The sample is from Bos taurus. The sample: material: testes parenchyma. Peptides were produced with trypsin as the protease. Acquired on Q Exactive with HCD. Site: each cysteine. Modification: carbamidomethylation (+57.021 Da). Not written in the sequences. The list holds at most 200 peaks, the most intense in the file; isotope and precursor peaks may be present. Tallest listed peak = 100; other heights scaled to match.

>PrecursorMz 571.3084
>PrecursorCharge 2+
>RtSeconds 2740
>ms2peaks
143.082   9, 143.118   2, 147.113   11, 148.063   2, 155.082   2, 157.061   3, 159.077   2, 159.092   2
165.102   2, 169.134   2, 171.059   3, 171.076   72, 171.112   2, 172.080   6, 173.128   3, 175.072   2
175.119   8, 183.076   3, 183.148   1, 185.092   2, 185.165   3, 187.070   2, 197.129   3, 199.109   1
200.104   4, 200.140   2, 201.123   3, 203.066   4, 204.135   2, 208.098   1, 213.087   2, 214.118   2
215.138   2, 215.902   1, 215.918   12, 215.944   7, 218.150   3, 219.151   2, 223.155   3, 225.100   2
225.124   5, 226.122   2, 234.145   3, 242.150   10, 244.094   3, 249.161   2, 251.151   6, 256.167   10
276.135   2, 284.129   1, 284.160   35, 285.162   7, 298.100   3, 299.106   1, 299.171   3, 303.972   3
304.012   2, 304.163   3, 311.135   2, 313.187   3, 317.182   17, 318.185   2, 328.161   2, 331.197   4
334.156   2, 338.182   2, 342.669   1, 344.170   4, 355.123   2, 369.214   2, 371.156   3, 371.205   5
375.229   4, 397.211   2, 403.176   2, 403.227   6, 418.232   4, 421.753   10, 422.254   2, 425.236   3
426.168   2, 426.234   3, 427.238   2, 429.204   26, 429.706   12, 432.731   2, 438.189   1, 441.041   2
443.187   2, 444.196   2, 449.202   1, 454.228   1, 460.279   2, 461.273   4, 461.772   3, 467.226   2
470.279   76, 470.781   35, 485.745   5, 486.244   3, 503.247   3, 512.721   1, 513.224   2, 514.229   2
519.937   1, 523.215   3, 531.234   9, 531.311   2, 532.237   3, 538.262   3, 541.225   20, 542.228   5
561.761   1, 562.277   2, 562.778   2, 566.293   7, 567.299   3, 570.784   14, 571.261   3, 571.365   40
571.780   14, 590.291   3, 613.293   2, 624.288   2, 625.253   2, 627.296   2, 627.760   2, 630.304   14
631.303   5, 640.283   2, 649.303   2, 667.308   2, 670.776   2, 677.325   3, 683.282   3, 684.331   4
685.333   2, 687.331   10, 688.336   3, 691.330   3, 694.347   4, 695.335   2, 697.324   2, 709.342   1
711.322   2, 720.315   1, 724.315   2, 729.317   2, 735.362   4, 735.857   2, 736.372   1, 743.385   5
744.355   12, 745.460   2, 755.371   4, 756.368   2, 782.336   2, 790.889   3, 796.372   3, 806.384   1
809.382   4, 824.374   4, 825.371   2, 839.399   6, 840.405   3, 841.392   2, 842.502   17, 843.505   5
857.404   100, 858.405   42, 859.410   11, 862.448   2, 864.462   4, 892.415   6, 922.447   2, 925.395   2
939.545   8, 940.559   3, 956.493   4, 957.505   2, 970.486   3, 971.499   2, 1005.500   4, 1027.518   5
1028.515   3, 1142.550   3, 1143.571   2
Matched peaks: 147.113 is y(1) +K | 234.145 is y(2) +S | 331.197 is y(3) +P | 418.232 is y(4) +S | 531.311 is y(5) +L | 842.502 is y(8) +PTL | 421.753 is y(8)++ | 939.545 is y(9) +P | 470.279 is y(9)++ | 203.066 is b(2) +SD | 313.187 is y(3)-H2O | 461.273 is y(9)-H2O++ | 175.072 is a(2) | 422.254 is y(8)++ 13C | 461.772 is y(9)-H2O++ 13C | 470.781 is y(9)++ 13C | 843.505 is y(8) 13C
Candidate: SDPPTLLSPSK [near certain]
Chemical formula: C50H84N12O18; Monoisotopic mass: 1140.6027 Da; Backbone bonds with an ion: 7 of 10; Organism: Bos taurus; Measured neutral mass: 1140.602 Da; Order not shown by the fragments: S1-D2, P4-L6
Probably mixed in: FQSSHHPSDM[+15.9949]TSLDQYVER (4+), giving 175.119 is y(1) | 276.135 is b(2) | 304.163 is y(2) | 403.227 is y(3) | 566.293 is y(4) | 694.347 is y(5) | 724.315 is b(6) | 809.382 is y(6)